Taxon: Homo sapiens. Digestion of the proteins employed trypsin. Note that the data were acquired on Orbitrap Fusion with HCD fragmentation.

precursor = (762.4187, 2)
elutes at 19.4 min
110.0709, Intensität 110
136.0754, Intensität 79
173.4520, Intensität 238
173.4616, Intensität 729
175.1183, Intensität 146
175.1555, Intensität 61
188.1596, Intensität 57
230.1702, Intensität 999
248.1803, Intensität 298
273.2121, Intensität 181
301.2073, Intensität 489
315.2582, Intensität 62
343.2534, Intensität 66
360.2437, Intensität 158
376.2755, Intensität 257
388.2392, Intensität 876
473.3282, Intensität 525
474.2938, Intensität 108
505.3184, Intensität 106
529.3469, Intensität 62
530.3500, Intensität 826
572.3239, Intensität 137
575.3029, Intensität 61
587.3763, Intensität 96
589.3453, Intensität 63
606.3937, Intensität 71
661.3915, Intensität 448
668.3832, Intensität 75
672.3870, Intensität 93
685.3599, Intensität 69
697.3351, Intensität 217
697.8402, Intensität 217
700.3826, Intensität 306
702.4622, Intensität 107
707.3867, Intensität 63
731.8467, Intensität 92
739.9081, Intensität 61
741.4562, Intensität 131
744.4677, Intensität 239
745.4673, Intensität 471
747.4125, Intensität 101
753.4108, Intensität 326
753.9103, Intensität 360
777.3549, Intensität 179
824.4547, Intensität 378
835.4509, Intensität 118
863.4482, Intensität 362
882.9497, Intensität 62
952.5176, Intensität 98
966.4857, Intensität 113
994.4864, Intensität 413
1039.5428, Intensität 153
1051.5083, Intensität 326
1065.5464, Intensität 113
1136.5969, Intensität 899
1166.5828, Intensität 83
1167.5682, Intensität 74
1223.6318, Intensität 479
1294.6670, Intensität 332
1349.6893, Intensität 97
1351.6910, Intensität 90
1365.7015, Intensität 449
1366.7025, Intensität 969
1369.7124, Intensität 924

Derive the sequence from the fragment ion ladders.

Precursor record: m/z 762.4187 | charge 2+ | neutral mass 1522.823 Da.

y ions: C-terminus first, starting mass water plus a proton (19.018):
y1 376.2755: +357.2577 = K(+229.16)
y2 473.3282: +97.0527 = P
y3 530.3500: +57.0218 = G
y4 661.3915: +131.0415 = M
y5 824.4547: +163.0632 = Y
y6 952.5176: +128.0629 = Q
y7 1039.5428: +87.0252 = S
y8 1136.5969: +97.0541 = P
y9 1223.6318: +87.0349 = S
Gap between the last y ion and the whole peptide (MH+): 300.20 = A with the terminal +229.16

The b-ion series, read from the N-terminus, with a start of 1.007 (one proton):
b1 301.2073: +300.2000 = A with the terminal +229.16
b2 388.2392: +87.0319 = S
b4 572.3239: +184.0847 = a gap that fits P + S (order open)
b5 700.3826: +128.0587 = Q
b6 863.4482: +163.0656 = Y
b7 994.4864: +131.0382 = M
b8 1051.5083: +57.0219 = G
(MH+ - H2O) less the final b ion: 454.31 = a gap that fits K(+229.16) + P (order open)

The peptide comes out as [+229.1629]-ASPSQYMGPK[+229.1629], calculated mass 1522.822 Da.

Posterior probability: 0.99
Annotation: imm(Y) = 136.0754, whole tag = 230.1702, a1 = 273.2121, b1 = 301.2073, a2 = 360.2437, y1 = 376.2755, b2 = 388.2392, y2 = 473.3282, y3 = 530.3500, b4 = 572.3239, y4 = 661.3915, a5 = 672.3870, b5 = 700.3826, p-H2O++ = 753.4108, p-NH3++ = 753.9103, y5 = 824.4547, a6 = 835.4509, b6 = 863.4482, y6 = 952.5176, a7 = 966.4857, b7 = 994.4864, y7 = 1039.5428, b8 = 1051.5083, y8 = 1136.5969, y9 = 1223.6318